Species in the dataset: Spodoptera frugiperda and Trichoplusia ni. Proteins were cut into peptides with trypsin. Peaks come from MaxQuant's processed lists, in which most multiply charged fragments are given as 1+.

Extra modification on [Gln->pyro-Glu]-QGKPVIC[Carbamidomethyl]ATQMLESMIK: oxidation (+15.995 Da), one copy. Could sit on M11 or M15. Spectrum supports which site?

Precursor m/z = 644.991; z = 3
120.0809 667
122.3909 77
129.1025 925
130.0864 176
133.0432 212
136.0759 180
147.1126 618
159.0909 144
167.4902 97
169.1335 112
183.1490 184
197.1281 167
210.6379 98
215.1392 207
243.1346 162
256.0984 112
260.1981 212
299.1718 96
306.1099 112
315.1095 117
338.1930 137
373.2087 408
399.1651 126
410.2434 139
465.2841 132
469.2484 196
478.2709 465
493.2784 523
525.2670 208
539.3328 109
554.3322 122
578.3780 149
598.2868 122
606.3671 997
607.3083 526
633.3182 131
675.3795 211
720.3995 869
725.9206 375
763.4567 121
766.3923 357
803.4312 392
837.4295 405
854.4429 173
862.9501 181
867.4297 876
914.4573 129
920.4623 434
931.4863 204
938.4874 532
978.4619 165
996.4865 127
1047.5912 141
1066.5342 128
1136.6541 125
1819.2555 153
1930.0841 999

The modification is assigned to M11: [Gln->pyro-Glu]-QGKPVIC[Carbamidomethyl]ATQM[Oxidation]LESMIK. y4 at 478.2709, y5 at 607.3083 and y6 at 720.3995 can be matched with the modification on M11, but not with it on M15.

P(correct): 99%
What each peak is:
129.1025 → y1-H2O
130.0864 → y1-NH3
133.0432 → imm. C(cam)
147.1126 → y1
169.1335 → internal-PV-CO
197.1281 → internal-PV
215.1392 → internal-LE-CO
243.1346 → internal-LE
260.1981 → y2
465.2841 → a5
478.2709 → y4
493.2784 → b5
525.2670 → b10-NH3²⁺
598.2868 → b11-H2O²⁺
606.3671 → b6
607.3083 → y5
720.3995 → y6
766.3923 → b7
803.4312 → y7-CH4SO
837.4295 → b8
867.4297 → y7
920.4623 → b9-H2O
938.4874 → b9
978.4619 → y8-NH3
1066.5342 → b10